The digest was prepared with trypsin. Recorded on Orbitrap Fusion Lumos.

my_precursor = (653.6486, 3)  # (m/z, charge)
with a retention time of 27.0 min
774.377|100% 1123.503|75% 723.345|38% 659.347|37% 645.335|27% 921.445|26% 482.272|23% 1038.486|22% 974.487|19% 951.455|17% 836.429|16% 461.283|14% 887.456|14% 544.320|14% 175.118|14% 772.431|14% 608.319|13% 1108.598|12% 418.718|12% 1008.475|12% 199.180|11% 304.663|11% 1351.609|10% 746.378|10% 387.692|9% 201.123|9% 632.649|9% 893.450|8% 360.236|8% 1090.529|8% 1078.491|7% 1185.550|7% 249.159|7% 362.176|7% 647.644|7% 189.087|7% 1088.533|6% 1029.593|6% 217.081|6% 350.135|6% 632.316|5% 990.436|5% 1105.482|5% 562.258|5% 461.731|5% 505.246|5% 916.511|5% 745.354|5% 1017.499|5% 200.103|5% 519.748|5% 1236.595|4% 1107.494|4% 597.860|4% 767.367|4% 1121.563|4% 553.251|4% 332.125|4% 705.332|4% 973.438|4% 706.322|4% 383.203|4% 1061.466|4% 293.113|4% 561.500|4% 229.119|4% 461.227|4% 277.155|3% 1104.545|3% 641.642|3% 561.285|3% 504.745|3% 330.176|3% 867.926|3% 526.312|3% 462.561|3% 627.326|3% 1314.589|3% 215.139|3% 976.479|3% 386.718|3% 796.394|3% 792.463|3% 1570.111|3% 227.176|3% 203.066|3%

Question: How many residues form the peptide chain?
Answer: 16 residues in total.

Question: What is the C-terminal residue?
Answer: R (arginine).

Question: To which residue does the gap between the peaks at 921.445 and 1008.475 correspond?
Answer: Delta = 87.030; match: serine (S) (residue mass 87.032).

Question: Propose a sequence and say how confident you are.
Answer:
  RPEVYEFSDIDM(+15.99)TGKR (99%)

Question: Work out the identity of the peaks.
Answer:
175.118: y1+
360.236: y3+
461.283: y4+
608.319: y5+
304.663: y5++
723.345: y6+
362.176: y6++
836.429: y7+
418.718: y7++
951.455: y8+
1038.486: y9+
519.748: y9++
1185.550: y10+
1314.589: y11+
383.203: b3+
482.272: b4+
645.335: b5+
774.377: b6+
387.692: b6++
921.445: b7+
461.227: b7++
1008.475: b8+
504.745: b8++
1123.503: b9+
562.258: b9++
1236.595: b10+
1351.609: b11+
544.320: y5-CH4SO+
659.347: y6-CH4SO+
705.332: y6-H2O+
706.322: y6-NH3+
330.176: y6-CH4SO++
772.431: y7-CH4SO+
386.718: y7-CH4SO++
887.456: y8-CH4SO+
974.487: y9-CH4SO+
1121.563: y10-CH4SO+
627.326: b5-H2O+
553.251: b9-H2O++
746.378: a6+
893.450: a7+
632.316: parent-CH4SO+++
647.644: parent-H2O+++
201.123: internal EV-CO
203.066: internal SD
229.119: internal EV
293.113: internal YE
332.125: internal FSD-H2O
350.135: internal FSD
632.649: parent-CH4SO+++ M+1

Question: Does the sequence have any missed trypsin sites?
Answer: Missed cleavage count: 1; located after K15.

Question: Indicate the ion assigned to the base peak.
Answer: m/z 774.377 is due to b6+, that is, the first 6 residues (RPEVYE), charge 1+.

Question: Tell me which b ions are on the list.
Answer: b3, b4, b5, b6, b7, b8, b9, b10 and b11.